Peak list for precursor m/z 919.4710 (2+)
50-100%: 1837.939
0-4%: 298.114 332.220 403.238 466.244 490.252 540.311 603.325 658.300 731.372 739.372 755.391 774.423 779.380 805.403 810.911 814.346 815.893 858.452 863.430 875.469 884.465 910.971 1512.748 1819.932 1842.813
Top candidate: GGTIHNAQSGIAGALLDDK - probable
Chemical formula: C77H128N24O28 | Calculated mass: 1836.9330 Da | Precursor mass error: -3.0 ppm | Cleavages seen: 5 of 18 | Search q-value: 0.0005 | Protein: MORN repeat protein (Fjoh_0610, A5FMC4) | Residues: 59-77 | Neutral mass: 1836.927 Da
Fragment annotation:
- b5, 466.244
- y4, 490.252
- y5, 603.325
- y15^2, 755.391
- b8, 779.380
- precursor-17^2, 910.971
- precursor, 1837.939

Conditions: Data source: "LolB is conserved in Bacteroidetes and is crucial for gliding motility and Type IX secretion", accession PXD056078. Source organism: Flavobacterium johnsoniae. Digestion enzyme: trypsin. The mass spectrometer used for acquisition was timsTOF Pro.